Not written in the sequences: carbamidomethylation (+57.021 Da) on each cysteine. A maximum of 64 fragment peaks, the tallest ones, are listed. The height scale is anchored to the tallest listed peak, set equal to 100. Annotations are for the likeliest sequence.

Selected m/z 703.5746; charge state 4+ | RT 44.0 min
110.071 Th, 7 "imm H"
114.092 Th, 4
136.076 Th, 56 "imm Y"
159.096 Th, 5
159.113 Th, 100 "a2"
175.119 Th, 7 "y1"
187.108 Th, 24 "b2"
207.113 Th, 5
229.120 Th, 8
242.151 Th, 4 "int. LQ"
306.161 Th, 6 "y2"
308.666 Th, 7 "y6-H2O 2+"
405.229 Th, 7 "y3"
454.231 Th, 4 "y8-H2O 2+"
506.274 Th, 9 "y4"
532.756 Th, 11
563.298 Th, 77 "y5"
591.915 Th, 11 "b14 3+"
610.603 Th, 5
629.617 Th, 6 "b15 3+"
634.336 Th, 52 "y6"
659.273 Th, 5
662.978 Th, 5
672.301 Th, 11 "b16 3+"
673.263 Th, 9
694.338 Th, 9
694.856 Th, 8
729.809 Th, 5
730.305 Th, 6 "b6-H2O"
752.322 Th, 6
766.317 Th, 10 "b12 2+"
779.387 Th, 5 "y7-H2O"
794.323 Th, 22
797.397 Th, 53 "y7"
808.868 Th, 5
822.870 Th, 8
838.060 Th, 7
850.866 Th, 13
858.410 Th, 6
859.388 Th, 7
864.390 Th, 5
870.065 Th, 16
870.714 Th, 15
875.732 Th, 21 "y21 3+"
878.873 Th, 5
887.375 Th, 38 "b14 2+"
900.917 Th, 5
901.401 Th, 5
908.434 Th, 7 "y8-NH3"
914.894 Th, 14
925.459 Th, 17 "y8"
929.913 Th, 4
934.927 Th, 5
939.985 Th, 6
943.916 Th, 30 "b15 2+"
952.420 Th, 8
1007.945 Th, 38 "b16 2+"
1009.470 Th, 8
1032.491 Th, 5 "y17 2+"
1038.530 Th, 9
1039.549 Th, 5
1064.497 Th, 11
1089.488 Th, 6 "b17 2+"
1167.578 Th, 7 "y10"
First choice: SVNCTWHQHEDHLELQYAGTVMR, probability 99%
Modifications: only the fixed ones | Chemical formula: C120H179N37O38S2 | Calculated mass: 2810.2653 Da | Error: +1.4 ppm | Matched intensity: 70% | Bond coverage: 13 of 22 | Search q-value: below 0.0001 | Protein match: Trimethyllysine dioxygenase, mitochondrial (Tmlhe, Q91ZE0) | Precursor neutral mass: 2810.269 Da | Order taken from the database: S1-V2, N3-W6, H7-H12

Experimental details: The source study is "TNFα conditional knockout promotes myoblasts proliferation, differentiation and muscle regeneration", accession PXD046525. The sample material stems from Mus musculus. Conditions of this sample: material: primary myoblasts; genotype: floxed control (Tnf flox); time: 2 days differentiation; extract: cytoplasmic protein fraction. The peptides result from digestion with trypsin. Spectra were recorded on Orbitrap Exploris 480 using HCD fragmentation.